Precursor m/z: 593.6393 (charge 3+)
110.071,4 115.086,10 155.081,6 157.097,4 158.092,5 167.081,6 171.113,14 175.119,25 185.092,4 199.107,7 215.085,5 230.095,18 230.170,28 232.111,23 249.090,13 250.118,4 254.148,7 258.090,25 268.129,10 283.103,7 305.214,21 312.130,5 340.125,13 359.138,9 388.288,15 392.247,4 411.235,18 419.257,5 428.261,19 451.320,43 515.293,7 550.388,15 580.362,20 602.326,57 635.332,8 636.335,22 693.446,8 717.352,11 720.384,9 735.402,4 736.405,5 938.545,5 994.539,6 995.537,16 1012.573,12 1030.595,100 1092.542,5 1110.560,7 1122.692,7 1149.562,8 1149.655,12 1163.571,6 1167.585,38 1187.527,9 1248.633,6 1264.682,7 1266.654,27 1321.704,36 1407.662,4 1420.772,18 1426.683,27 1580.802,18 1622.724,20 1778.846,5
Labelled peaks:
175.119,y1
428.261,y4
515.293,y5
602.326,y6
717.352,y7
1149.655,y8
1264.682,y9
1321.704,y10
1420.772,y11
1580.802,y12
199.107,b2
359.138,b3
158.092,y1-NH3
411.235,y4-NH3
171.113,a2
254.148,internal PGV
720.384,internal GDK(+304.21)D
305.214,cleaved tag
Possible sequences: {"TPC(+57.02)VGDK(+304.21)DSSPGVR": 0.99}
Modified residues: carbamidomethylation on C3 and a TMTpro tag on K7 | Molecular formula: C67[13C]7H124N20[15N]2O26S | Monoisotopic mass: 1777.8953 Da | Precursor error: +0.4 ppm | Share of listed intensity explained: 32% | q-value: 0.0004 | Source protein: Aggrecan core protein (Acan, Q61282) | Measured neutral mass: 1777.896 Da | Stretches of unproven order: T1-P2, P11-V13

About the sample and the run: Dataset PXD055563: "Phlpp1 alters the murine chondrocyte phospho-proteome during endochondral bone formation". The sample originates from Mus musculus. Experimental condition: material: chondrocytes; extract: total protein (unenriched); fraction: 01. The digestion used trypsin. Measurements were performed with Orbitrap Fusion Lumos as the instrument.